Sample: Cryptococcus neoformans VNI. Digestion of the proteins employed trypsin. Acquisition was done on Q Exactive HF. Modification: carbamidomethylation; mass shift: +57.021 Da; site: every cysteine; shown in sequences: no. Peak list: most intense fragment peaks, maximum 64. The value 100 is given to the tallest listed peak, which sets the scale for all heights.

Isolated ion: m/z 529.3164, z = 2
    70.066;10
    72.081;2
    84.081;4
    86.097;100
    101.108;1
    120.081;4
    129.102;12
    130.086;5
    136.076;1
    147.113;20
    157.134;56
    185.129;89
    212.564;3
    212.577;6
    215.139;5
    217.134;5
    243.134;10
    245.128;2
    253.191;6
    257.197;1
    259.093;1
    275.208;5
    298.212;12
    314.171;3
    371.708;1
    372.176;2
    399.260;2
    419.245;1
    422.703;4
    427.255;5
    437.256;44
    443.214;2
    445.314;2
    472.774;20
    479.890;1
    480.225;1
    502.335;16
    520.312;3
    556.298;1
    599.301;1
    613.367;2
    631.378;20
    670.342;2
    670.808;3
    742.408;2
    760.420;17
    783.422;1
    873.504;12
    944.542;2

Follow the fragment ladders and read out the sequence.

From precursor m/z 529.3164 and charge 2+, the neutral mass comes to 1056.618 Da.

Start at 19.018 (water plus a proton) and follow the y series from the C-terminus:
y1 147.113: +128.095 = K
y2 275.208: +128.095 = K
y4 445.314: +170.106 = possibly A + V, or G + L/I (order not shown)
y5 502.335: +57.021 = G
y6 631.378: +129.043 = E
y7 760.420: +129.042 = E
y8 873.504: +113.084 = L/I
y9 944.542: +71.038 = A
Last y ion to MH+: 113.08 = L/I

b fragments, read from the N-terminus, starting with one proton (1.007):
b2 185.129: +184.122 = possibly A + L/I (order not shown)
b3 298.212: +113.083 = L/I
b4 427.255: +129.043 = E
b5 556.298: +129.043 = E
b ion 670.342: +114.044 = possibly N, or G + G
b ion 783.422: +113.080 = L/I
From the last b ion up to MH+ less water: 256.19 = possibly K + K

The complement of y 445.314 lies 57.02 from b 670.342: G

Spectrum assigned to LALEEGGLKK (calc. 1056.618 Da). The steps do not tell L from I, so the letters chosen there are not shown by the ladders.

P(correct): 99%
Interpreted peaks: imm L/I at 86.097, b2 at 185.129, a2 at 157.134, y8²⁺ at 437.256, y9²⁺ at 472.774, y6 at 631.378, y1 at 147.113, y7 at 760.420, y5 at 502.335, y1-H2O at 129.102, b3 at 298.212, y8 at 873.504, internal-LE at 243.134, y1-NH3 at 130.086, y2 at 275.208, b4 at 427.255, internal-LE-CO at 215.139, imm K-NH3 at 84.081, internal-ALE at 314.171, p-H2O²⁺ at 520.312, a4 at 399.260, internal-LEE at 372.176, y9 at 944.542, y7-H2O at 742.408, b7 at 670.342, internal-ALEE at 443.214, y4 at 445.314, y6-H2O at 613.367, b5 at 556.298, y7-H2O²⁺ at 371.708, y2-H2O at 257.197, internal-EE at 259.093, imm K at 101.108, b8 at 783.422